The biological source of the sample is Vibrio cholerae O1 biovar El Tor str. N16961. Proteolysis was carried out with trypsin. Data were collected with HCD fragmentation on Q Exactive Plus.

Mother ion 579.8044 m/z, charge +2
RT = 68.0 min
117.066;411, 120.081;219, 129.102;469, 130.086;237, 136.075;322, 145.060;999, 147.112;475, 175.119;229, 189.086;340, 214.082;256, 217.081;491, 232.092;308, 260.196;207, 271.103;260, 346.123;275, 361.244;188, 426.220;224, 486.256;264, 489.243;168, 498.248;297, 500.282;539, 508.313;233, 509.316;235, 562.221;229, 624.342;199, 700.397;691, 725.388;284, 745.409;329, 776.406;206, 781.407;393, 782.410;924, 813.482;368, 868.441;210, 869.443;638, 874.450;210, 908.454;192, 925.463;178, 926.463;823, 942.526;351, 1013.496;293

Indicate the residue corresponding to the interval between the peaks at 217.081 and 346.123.
It works out to 129.042, which fits glutamate (E) (residue mass 129.043).

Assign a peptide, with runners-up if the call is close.
SEELSLPVER (confidence 99%)

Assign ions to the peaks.
| m/z | ion |
|---|---|
| 700.397 | y6 |
| 500.282 | y4 |
| 217.081 | b2 |
| 813.482 | y7 |
| 942.526 | y8 |
| 189.086 | a2 |
| 346.123 | b3 |
| 175.119 | y1 |

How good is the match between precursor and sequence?
The mass error is +1.2 ppm, as the calculated m/z is 579.8037.

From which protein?
Retropepsin-like aspartic endopeptidase domain-containing protein (VC_A0514, Q9KM74), residues 144 to 153.